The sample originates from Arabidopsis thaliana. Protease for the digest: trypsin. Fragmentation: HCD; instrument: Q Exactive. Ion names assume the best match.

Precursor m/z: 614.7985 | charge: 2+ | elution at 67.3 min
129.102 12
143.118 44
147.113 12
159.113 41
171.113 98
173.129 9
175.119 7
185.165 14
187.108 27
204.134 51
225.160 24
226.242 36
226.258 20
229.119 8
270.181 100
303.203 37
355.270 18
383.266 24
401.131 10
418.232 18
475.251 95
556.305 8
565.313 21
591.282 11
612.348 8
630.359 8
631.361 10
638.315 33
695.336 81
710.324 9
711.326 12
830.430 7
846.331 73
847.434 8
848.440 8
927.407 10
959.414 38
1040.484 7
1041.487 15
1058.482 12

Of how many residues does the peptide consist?
The peptide is 12 residues long.

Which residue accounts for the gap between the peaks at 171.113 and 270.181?
Measured gap 99.068 versus residue mass 99.068: a match to valine (V).

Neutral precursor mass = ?
Neutral mass: 1227.582 Da; formula: (m/z − 1.00728) × 2.

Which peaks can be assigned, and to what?
  129.102 y_1-18
  143.118 a_2
  147.113 y_1
  171.113 b_2
  187.108 y_2-17
  204.134 y_2
  270.181 b_3
  303.203 y_3
  355.270 a_4
  383.266 b_4
  418.232 y_4
  475.251 y_5
  591.282 b_6
  638.315 y_6
  695.336 y_7
  846.331 y_8
  959.414 y_9
  1058.482 y_10

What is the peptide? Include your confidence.
* VAVIC(triox)GYGDVGK: 90%